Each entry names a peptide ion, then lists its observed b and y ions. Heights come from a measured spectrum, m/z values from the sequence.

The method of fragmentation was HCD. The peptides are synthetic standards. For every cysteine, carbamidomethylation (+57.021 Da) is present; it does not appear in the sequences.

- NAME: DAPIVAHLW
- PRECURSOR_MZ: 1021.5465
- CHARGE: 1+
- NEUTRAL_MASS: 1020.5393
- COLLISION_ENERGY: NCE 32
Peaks
mz:205.097 int:3 <y(1)>
mz:284.124 int:30 <b(3)>
mz:318.181 int:13 <y(2)>
mz:397.208 int:44 <b(4)>
mz:455.240 int:81 <y(3)>
mz:496.277 int:51 <b(5)>
mz:526.277 int:34 <y(4)>
mz:567.314 int:60 <b(6)>
mz:625.346 int:24 <y(5)>
mz:704.373 int:100 <b(7)>
mz:817.457 int:81 <b(8)>
mz:835.482 int:24 <y(7)>
mz:906.520 int:11 <y(8)>

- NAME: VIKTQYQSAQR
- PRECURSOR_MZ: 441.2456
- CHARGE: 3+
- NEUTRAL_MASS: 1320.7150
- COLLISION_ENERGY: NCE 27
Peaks
mz:175.119 int:5 <y(1)>
mz:187.611 int:1 <y(3)++>
mz:213.160 int:11 <b(2)>
mz:231.127 int:1 <y(4)++>
mz:285.684 int:1 <b(5)++>
mz:295.156 int:1 <y(5)++>
mz:303.178 int:5 <y(2)>
mz:341.255 int:1 <b(3)>
mz:367.216 int:2 <b(6)++>
mz:374.215 int:11 <y(3)>
mz:376.688 int:1 <y(6)++>
mz:431.245 int:1 <b(7)++>
mz:440.717 int:1 <y(7)++>
mz:442.302 int:1 <b(4)>
mz:461.247 int:62 <y(4)>
mz:491.241 int:2 <y(8)++>
mz:555.289 int:100 <y(9)++>
mz:570.361 int:7 <b(5)>
mz:589.305 int:20 <y(5)>
mz:611.831 int:39 <y(10)++>
mz:733.424 int:4 <b(6)>
mz:752.369 int:9 <y(6)>
mz:861.483 int:1 <b(7)>
mz:880.427 int:6 <y(7)>
mz:981.475 int:14 <y(8)>

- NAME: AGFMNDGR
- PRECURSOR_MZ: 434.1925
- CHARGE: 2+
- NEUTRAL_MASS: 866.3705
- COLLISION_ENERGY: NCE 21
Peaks
mz:129.066 int:10 <b(2)>
mz:175.119 int:2 <y(1)>
mz:231.109 int:6 <y(4)++>
mz:232.140 int:15 <y(2)>
mz:276.134 int:36 <b(3)>
mz:296.629 int:6 <y(5)++>
mz:347.167 int:10 <y(3)>
mz:370.163 int:77 <y(6)++>
mz:398.674 int:13 <y(7)++>
mz:407.175 int:4 <b(4)>
mz:461.210 int:81 <y(4)>
mz:521.218 int:1 <b(5)>
mz:592.251 int:100 <y(5)>
mz:739.319 int:24 <y(6)>
mz:796.341 int:24 <y(7)>

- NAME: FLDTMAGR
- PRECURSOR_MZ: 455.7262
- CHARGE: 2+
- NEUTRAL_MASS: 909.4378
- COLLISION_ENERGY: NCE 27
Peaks
mz:175.119 int:3 <y(1)>
mz:232.140 int:2 <y(2)>
mz:261.160 int:14 <b(2)>
mz:303.178 int:7 <y(3)>
mz:376.187 int:5 <b(3)>
mz:382.192 int:2 <y(7)++>
mz:434.218 int:8 <y(4)>
mz:477.234 int:1 <b(4)>
mz:535.266 int:23 <y(5)>
mz:650.293 int:100 <y(6)>
mz:763.377 int:26 <y(7)>

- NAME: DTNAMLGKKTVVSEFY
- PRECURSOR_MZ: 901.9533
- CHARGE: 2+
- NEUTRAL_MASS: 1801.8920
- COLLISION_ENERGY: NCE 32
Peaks
mz:182.081 int:24 <y(1)>
mz:217.082 int:46 <b(2)>
mz:329.150 int:68 <y(2)>
mz:331.125 int:57 <b(3)>
mz:402.162 int:100 <b(4)>
mz:458.192 int:5 <y(3)>
mz:533.202 int:29 <b(5)>
mz:646.286 int:12 <b(6)>
mz:703.308 int:7 <b(7)>
mz:736.895 int:7 <y(13)++>
mz:737.882 int:7 <b(14)++>
mz:811.416 int:13 <b(15)++>
mz:959.498 int:9 <b(9)>
mz:1157.620 int:12 <y(10)>
mz:1159.614 int:12 <b(11)>
mz:1258.682 int:17 <b(12)>
mz:1270.704 int:11 <y(11)>

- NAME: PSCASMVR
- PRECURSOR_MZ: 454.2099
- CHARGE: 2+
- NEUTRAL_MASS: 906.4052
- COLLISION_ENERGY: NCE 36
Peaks
mz:175.119 int:68 <y(1)>
mz:185.092 int:14 <b(2)>
mz:274.187 int:41 <y(2)>
mz:405.228 int:7 <y(3)>
mz:492.260 int:24 <y(4)>
mz:563.297 int:40 <y(5)>
mz:723.328 int:44 <y(6)>
mz:810.360 int:100 <y(7)>

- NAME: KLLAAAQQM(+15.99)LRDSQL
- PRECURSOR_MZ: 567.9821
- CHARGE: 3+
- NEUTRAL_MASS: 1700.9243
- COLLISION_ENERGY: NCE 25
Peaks
mz:132.102 int:69 <y(1)>
mz:242.186 int:4 <b(2)>
mz:260.160 int:3 <y(2)>
mz:284.694 int:3 <b(6)++>
mz:348.724 int:9 <b(7)++>
mz:355.270 int:3 <b(3)>
mz:412.753 int:7 <b(8)++>
mz:486.271 int:9 <b(9)++>
mz:497.345 int:14 <b(5)>
mz:618.321 int:7 <y(5)>
mz:620.863 int:8 <b(11)++>
mz:678.377 int:10 <b(12)++>
mz:696.440 int:8 <b(7)>
mz:721.893 int:28 <b(13)++>
mz:731.405 int:10 <y(6)>
mz:785.922 int:100 <b(14)++>
mz:824.499 int:4 <b(8)>
mz:878.440 int:7 <y(7)>
mz:1006.499 int:5 <y(8)>

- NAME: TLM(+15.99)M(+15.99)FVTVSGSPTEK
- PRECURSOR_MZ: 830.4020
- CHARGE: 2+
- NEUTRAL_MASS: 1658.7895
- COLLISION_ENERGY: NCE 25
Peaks
mz:147.113 int:3 <y(1)>
mz:215.139 int:3 <b(2)>
mz:276.155 int:2 <y(2)>
mz:362.174 int:8 <b(3)>
mz:474.256 int:27 <y(4)>
mz:509.210 int:11 <b(4)>
mz:561.288 int:6 <y(5)>
mz:618.309 int:23 <y(6)>
mz:656.278 int:20 <b(5)>
mz:705.341 int:60 <y(7)>
mz:723.336 int:100 <y(13)++>
mz:755.347 int:23 <b(6)>
mz:779.878 int:6 <y(14)++>
mz:804.410 int:22 <y(8)>
mz:856.394 int:5 <b(7)>
mz:905.457 int:71 <y(9)>
mz:955.463 int:9 <b(8)>
mz:1004.526 int:40 <y(10)>
mz:1042.495 int:5 <b(9)>
mz:1151.594 int:26 <y(11)>
mz:1186.548 int:4 <b(11)>
mz:1298.630 int:18 <y(12)>
mz:1445.665 int:7 <y(13)>

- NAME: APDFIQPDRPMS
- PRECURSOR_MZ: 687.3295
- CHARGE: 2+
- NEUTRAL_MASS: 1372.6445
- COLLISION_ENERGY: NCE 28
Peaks
mz:106.050 int:1 <y(1)>
mz:169.097 int:6 <b(2)>
mz:284.124 int:22 <b(3)>
mz:334.143 int:6 <y(3)>
mz:431.193 int:28 <b(4)>
mz:472.237 int:1 <y(8)++>
mz:490.244 int:8 <y(4)>
mz:520.762 int:1 <b(9)++>
mz:544.277 int:22 <b(5)>
mz:569.288 int:2 <b(10)++>
mz:605.271 int:2 <y(5)>
mz:634.808 int:6 <b(11)++>
mz:651.811 int:22 <y(11)++>
mz:672.335 int:21 <b(6)>
mz:702.324 int:100 <y(6)>
mz:830.383 int:57 <y(7)>
mz:884.415 int:1 <b(8)>
mz:943.467 int:31 <y(8)>
mz:1040.516 int:5 <b(9)>
mz:1090.535 int:11 <y(9)>
mz:1205.562 int:15 <y(10)>
mz:1302.615 int:1 <y(11)>

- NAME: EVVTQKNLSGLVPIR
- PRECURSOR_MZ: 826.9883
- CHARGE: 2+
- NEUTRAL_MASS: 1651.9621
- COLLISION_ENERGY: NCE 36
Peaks
mz:175.119 int:21 <y(1)>
mz:229.118 int:53 <b(2)>
mz:288.203 int:1 <y(2)>
mz:328.187 int:16 <b(3)>
mz:385.256 int:58 <y(3)>
mz:429.234 int:6 <b(4)>
mz:484.324 int:13 <y(4)>
mz:548.846 int:8 <y(10)++>
mz:557.293 int:1 <b(5)>
mz:585.330 int:1 <b(11)++>
mz:597.408 int:4 <y(5)>
mz:612.875 int:1 <y(11)++>
mz:654.430 int:25 <y(6)>
mz:663.399 int:6 <y(12)++>
mz:712.933 int:4 <y(13)++>
mz:741.462 int:54 <y(7)>
mz:799.431 int:3 <b(7)>
mz:854.546 int:43 <y(8)>
mz:968.589 int:100 <y(9)>
mz:1096.684 int:58 <y(10)>
mz:1224.742 int:26 <y(11)>
mz:1325.790 int:32 <y(12)>
mz:1424.858 int:9 <y(13)>

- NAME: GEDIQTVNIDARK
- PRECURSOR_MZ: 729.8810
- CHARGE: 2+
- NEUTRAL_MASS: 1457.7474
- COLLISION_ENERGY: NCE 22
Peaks
mz:147.113 int:10 <y(1)>
mz:187.071 int:4 <b(2)>
mz:302.098 int:52 <b(3)>
mz:303.214 int:8 <y(2)>
mz:374.251 int:56 <y(3)>
mz:415.182 int:39 <b(4)>
mz:489.278 int:36 <y(4)>
mz:522.793 int:34 <y(9)++>
mz:543.241 int:19 <b(5)>
mz:579.336 int:93 <y(10)++>
mz:602.362 int:13 <y(5)>
mz:636.849 int:74 <y(11)++>
mz:644.289 int:19 <b(6)>
mz:656.828 int:9 <b(12)++>
mz:716.405 int:100 <y(6)>
mz:743.357 int:28 <b(7)>
mz:815.473 int:43 <y(7)>
mz:857.400 int:3 <b(8)>
mz:916.521 int:98 <y(8)>
mz:970.484 int:11 <b(9)>
mz:1044.580 int:88 <y(9)>
mz:1085.511 int:20 <b(10)>
mz:1272.691 int:3 <y(11)>
mz:1312.649 int:11 <b(12)>